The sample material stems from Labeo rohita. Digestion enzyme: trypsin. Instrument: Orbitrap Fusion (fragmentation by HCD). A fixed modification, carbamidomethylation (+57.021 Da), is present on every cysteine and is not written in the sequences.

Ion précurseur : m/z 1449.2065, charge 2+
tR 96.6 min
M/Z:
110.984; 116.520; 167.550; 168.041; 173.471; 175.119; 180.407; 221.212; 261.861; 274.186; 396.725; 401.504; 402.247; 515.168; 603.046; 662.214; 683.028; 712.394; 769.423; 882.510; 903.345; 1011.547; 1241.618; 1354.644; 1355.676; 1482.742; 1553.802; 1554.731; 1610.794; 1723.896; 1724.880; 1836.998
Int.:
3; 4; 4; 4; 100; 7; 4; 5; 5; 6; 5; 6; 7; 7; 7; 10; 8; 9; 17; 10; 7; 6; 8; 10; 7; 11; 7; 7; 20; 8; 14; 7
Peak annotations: {"y1": 175.119, "y2": 274.186, "y3": 402.247, "y7": 712.394, "y8": 769.423, "y9": 882.510, "y10": 1011.547, "y12": 1241.618, "y14": 1482.742, "y15": 1553.802, "y16": 1610.794, "y17": 1723.896, "y18": 1836.998, "b6": 662.214, "b5-H2O": 515.168}
Peptide candidates:
1) DSSQDEIGASAILGAQLDDELGGGPVQVR [90%]
Molecular formula: C120H197N35O48; Share of listed intensity explained: 41%; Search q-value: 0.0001; From protein: Gelsolin (ROHU_016235, A0A498NKF8); Species: Labeo rohita; Observed mass: 2896.398 Da